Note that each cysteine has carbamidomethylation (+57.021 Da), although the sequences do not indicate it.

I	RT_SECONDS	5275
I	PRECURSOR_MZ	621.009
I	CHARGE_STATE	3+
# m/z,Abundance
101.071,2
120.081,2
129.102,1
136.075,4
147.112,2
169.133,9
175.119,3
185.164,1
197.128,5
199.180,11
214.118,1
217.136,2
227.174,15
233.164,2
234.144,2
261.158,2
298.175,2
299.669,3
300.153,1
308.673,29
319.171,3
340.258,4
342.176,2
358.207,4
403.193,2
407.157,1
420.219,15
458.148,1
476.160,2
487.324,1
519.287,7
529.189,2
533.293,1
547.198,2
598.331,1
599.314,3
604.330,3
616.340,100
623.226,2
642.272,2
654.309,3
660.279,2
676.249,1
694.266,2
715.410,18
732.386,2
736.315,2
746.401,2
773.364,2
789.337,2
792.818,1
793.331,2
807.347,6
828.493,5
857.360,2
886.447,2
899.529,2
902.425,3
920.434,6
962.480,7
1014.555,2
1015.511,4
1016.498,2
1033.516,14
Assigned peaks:
| m/z | ion |
|---|---|
| 616.340 | y6 |
| 308.673 | y6(2+) |
| 715.410 | y7 |
| 227.174 | b2 |
| 420.219 | y4 |
| 1033.516 | b10 |
| 199.180 | a2 |
| 169.133 | internal-VP-CO |
| 962.480 | b9 |
| 519.287 | y5 |
| 197.128 | internal-VP |
| 828.493 | y8 |
| 340.258 | b3 |
| 358.207 | y7(2+) |
| 1015.511 | b10-H2O |
| 175.119 | y1 |
| 599.314 | y6-NH3 |
| 299.669 | y6-H2O(2+) |
| 319.171 | y3 |
| 120.081 | imm. F |
| 899.529 | y9 |
| 403.193 | y4-NH3 |
| 298.175 | internal-PVT |
| 233.164 | internal-IF-CO |
| 746.401 | b7 |
| 1014.555 | y10 |
| 261.158 | internal-IF |
| 487.324 | b4 |
| 598.331 | y6-H2O |
| 407.157 | internal-FSGD |
| 300.153 | internal-DAI |
Best hit: ILIFSGDTDAIVPVTGSR
How sure: near certain, 99%
Modified residues: none; Molecular formula: C83H137N21O27; Intensity explained: 79%; Backbone bonds with an ion: 13 of 17
Looks chimeric with: VNQIGSVTESIQAALDSK [z=3] - y1 147.112, b2 214.118, y2 234.144, b3 342.176, y5 533.293, y6 604.330, y7 732.386

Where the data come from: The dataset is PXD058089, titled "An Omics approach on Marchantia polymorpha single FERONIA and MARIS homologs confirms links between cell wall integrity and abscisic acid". Sample species: Marchantia polymorpha. The digesting enzyme was trypsin. Instrument: Q Exactive Plus; fragmentation: HCD.